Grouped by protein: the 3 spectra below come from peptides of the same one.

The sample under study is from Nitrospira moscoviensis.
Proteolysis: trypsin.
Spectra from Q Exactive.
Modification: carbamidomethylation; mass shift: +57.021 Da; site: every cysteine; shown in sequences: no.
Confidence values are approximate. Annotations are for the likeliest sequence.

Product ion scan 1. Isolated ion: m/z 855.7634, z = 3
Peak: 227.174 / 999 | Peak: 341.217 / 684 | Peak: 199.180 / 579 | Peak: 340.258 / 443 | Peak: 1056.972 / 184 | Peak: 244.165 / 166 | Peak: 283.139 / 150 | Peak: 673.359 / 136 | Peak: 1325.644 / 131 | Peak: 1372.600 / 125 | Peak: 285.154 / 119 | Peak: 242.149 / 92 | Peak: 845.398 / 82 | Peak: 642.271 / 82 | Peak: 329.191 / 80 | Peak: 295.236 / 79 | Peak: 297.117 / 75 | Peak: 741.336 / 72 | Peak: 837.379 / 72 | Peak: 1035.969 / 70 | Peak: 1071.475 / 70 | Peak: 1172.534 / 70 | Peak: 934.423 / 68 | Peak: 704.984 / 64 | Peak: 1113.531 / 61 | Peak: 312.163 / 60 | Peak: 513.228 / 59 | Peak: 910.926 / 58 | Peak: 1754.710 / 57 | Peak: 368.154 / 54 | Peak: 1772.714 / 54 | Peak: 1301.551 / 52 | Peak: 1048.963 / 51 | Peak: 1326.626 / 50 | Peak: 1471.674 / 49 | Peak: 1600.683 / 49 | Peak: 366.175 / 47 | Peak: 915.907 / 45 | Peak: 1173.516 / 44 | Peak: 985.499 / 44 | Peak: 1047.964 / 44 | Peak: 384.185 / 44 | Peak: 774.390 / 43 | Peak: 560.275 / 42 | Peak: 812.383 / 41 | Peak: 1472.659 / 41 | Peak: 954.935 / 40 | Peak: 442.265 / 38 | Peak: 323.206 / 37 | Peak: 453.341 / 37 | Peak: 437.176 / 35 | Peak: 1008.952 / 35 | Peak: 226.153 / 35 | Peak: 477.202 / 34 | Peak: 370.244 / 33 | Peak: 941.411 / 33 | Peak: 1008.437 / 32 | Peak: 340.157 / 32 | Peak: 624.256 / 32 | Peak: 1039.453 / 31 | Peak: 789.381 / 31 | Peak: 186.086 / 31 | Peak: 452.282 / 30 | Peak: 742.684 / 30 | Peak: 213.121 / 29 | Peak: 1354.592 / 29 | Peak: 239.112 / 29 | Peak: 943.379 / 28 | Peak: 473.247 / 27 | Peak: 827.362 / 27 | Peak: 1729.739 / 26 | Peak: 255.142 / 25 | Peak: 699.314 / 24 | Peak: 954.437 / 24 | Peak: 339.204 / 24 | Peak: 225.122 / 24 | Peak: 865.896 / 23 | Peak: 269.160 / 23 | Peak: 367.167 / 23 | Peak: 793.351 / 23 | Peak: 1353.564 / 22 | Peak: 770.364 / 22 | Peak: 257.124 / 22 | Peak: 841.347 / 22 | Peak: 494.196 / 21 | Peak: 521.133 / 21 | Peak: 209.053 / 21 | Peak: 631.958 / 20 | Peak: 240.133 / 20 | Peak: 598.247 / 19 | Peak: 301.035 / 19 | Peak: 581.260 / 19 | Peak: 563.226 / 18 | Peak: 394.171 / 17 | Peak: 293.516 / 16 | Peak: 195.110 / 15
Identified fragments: y2 +PK (244.17); y3 +P (341.22); y4 +T (442.27); y7 +SGS (673.36); y8 +T (774.39); y9 +C (934.42); y10 +H (1071.48); y11 +T (1172.53); y12 +E (1301.55); y13 +A (1372.60); y14 +V (1471.67); y16 +EE (1729.74); y17++ +T (915.91); y19++ +GQ (1008.44); y20++ +P (1056.97); y21++ +L (1113.53); y21+++ (742.68); b2 +LI (227.17); b3 +I (340.26); b4 +L (453.34); y2-H2O (226.15); y3-H2O (323.21); y4-NH3++ (213.12); y6-NH3++ (285.15); y13-H2O (1354.59); y20-H2O++ (1047.96); a2 (199.18); GQ internal (186.09); PP internal (195.11); TH internal (239.11); PGQ internal (283.14); ETH internal (368.15); PGQT internal (384.19); PGQTE internal (513.23); PGQTEE internal (642.27)
Interpretation: LIILPGQTEEVAETHCTSGSTPPK
Confidence in the match: near certain, 99%

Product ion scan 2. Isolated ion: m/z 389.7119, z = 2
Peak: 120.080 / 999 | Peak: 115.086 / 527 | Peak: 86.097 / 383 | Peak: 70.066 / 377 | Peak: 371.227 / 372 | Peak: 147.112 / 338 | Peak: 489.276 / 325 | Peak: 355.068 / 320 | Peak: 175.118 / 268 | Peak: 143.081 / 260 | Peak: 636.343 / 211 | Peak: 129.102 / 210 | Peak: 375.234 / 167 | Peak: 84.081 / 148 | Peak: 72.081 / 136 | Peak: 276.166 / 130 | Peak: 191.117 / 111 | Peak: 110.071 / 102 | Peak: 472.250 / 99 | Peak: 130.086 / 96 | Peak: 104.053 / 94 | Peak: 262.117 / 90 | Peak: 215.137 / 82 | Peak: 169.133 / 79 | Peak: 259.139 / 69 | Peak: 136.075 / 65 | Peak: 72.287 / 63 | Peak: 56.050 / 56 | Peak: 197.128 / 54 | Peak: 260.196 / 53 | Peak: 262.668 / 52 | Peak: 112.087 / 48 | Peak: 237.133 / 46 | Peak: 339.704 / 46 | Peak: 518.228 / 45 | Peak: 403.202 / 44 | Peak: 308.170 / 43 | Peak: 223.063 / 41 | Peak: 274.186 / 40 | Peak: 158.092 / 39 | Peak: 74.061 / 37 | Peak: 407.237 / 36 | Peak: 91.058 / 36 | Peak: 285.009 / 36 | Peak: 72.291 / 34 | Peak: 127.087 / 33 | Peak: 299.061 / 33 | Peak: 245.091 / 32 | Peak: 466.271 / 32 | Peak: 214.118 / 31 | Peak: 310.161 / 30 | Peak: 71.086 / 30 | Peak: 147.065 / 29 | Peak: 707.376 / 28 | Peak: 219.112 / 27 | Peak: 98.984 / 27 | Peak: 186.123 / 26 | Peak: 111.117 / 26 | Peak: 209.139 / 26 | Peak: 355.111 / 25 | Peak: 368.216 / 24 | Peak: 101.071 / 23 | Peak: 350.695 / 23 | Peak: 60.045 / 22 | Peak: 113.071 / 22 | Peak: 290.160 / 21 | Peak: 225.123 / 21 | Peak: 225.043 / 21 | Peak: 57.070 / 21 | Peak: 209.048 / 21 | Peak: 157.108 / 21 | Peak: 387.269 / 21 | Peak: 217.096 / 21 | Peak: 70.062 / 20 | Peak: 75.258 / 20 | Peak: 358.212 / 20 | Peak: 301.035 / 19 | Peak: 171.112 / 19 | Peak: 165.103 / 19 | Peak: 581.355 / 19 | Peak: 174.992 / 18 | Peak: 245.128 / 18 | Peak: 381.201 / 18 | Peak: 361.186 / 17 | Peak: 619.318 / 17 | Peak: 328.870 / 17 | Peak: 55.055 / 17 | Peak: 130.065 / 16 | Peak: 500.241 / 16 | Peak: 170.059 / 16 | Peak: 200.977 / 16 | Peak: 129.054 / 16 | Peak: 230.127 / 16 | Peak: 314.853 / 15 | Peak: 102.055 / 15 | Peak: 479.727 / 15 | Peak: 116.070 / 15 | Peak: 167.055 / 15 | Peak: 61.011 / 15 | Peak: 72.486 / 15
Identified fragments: y1 +R (175.12); y2 +T (276.17); y3 +V (375.23); y4 +N (489.28); y5 +F (636.34); y6 +A (707.38); b2 +AA (143.08); y1-H2O (157.11); y1-NH3 (158.09); y2-NH3 (259.14); y4-NH3 (472.25); y5-NH3 (619.32); y5-NH3++ (310.16); a2 (115.09); p-NH3++ (381.20); NV-CO internal (186.12); AF-CO internal (191.12); NV internal (214.12); AF internal (219.11); FN internal (262.12); FNV internal (361.19); imm V (72.08); imm T (74.06); imm R-NH3 (112.09); imm F (120.08)
Interpretation: AAFNVTR
Confidence in the match: near certain, 99%

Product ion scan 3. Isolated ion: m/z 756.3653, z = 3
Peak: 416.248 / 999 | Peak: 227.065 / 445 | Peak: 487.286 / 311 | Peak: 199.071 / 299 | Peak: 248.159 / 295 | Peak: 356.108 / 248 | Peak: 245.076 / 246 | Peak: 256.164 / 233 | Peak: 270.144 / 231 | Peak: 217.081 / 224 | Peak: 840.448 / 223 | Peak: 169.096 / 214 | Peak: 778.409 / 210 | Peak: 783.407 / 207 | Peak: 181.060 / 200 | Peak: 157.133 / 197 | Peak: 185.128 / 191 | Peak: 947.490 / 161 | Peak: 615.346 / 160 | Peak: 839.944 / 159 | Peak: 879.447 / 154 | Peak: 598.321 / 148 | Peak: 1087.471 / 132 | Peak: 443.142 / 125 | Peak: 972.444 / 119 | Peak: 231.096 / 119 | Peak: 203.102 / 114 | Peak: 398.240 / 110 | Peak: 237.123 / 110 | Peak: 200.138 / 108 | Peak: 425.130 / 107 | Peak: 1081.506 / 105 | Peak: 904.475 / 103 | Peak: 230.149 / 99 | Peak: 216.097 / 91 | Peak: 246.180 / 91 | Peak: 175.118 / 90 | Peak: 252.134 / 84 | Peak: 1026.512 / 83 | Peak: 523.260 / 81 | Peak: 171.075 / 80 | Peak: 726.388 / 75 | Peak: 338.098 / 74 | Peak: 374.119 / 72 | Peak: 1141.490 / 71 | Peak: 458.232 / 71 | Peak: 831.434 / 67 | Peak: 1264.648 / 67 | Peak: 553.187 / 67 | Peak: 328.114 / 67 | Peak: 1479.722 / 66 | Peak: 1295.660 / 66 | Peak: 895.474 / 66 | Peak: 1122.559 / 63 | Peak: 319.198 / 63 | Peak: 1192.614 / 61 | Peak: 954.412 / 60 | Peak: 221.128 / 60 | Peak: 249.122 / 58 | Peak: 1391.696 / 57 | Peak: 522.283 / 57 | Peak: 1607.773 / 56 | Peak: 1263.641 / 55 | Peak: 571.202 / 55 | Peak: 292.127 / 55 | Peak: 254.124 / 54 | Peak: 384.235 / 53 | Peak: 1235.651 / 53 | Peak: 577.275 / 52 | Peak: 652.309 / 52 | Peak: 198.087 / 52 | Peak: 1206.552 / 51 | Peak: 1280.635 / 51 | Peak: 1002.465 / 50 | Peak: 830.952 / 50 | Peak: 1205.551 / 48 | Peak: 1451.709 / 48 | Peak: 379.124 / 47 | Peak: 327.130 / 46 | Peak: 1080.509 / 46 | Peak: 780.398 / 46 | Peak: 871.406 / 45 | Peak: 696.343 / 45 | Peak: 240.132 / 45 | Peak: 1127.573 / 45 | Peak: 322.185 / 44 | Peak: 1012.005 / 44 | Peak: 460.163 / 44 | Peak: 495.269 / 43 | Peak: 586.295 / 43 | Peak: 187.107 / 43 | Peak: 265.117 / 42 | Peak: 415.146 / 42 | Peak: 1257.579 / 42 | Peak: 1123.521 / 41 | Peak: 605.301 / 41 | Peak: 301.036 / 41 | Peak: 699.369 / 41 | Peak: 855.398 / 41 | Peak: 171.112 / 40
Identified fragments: y2 +TK (248.16); y3 +A (319.20); y4 +P (416.25); y5 +A (487.29); y6 +Q (615.35); y7 +Y (778.41); y8 +T (879.45); y9 +F (1026.51); y10 +T (1127.57); y12 +PA (1295.66); y13++ +R (726.39); y14++ +N (783.41); y15++ +L (839.94); y17++ +SQ (947.49); y18++ +E (1012.01); b2 +ED (245.08); b3 +E (374.12); b8 (972.44); y2-H2O (230.15); y4-H2O (398.24); y6-NH3 (598.32); y15-H2O++ (830.95); y15-NH3++ (831.43); y16-NH3++ (895.47); b2-H2O (227.07); b3-H2O (356.11); b4-H2O (443.14); b5-H2O (571.20); b8-H2O (954.41); a2 (217.08); PA internal (169.10); SQ-H2O internal (198.09); SQ internal (216.10); TF-CO internal (221.13); TY-CO internal (237.12); APA internal (240.13); TF internal (249.12); PAT-H2O internal (252.13); TY internal (265.12); PAT internal (270.14); YQ internal (292.13); LNR internal (384.24); DESQ internal (460.16); y15++ isotope (840.45)
Interpretation: EDESQLNRPATFTYQAPATK
Confidence in the match: near certain, 99%

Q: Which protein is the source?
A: Uncharacterized protein (NITMOv2_4834, A0A0K2GKQ2).

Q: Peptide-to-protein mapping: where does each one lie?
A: EDESQLNRPATFTYQAPATK (458-477), LIILPGQTEEVAETHCTSGSTPPK (605-628), AAFNVTR (654-660).

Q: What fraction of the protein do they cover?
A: The covered part amounts to 51 of 725 residues (7%).